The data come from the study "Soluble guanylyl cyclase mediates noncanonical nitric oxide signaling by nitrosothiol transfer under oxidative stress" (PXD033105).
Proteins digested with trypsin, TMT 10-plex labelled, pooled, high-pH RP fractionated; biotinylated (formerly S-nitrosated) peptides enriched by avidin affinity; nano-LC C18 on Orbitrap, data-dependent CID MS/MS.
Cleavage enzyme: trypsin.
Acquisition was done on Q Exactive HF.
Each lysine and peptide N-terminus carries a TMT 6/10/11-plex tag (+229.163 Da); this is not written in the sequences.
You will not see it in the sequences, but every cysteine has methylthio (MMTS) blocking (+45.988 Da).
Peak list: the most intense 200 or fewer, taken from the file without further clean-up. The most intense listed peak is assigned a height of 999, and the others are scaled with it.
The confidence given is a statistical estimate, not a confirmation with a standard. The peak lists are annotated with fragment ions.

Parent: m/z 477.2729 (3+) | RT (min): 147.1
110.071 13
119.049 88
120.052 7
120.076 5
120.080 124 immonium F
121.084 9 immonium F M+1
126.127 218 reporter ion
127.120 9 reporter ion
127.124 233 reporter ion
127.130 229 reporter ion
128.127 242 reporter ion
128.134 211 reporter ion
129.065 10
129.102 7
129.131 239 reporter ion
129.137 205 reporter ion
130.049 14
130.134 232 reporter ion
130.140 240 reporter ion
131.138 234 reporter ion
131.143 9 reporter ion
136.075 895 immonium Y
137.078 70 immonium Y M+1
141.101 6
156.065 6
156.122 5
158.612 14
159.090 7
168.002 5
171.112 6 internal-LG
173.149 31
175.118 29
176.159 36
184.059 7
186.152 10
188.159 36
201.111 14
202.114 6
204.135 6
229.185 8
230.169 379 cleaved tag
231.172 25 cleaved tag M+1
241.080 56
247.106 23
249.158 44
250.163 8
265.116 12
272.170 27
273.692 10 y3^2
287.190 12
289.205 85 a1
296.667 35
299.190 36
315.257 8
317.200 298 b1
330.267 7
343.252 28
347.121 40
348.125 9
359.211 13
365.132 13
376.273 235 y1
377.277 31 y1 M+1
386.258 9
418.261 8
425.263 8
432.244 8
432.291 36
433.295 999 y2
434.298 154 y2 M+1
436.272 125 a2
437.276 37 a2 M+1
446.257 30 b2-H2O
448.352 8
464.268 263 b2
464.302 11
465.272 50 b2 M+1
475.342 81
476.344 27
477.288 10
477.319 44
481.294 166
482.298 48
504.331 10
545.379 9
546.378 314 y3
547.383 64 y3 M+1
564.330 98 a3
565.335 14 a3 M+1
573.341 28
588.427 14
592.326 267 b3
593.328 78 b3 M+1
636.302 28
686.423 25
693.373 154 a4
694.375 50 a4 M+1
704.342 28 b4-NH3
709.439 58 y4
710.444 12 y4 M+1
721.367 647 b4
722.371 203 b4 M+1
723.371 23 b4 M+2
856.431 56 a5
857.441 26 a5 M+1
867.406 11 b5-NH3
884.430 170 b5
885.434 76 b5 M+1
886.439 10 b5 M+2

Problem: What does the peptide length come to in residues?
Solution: Length: 8 residues.

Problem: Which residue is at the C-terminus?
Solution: It is lysine (K).

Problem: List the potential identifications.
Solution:
  SFQEYLGK [very strong, 99%]

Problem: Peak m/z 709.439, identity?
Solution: m/z 709.439 represents y4, namely the last 4 residues (YLGK), charge 1+.

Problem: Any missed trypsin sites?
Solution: No missed cleavages.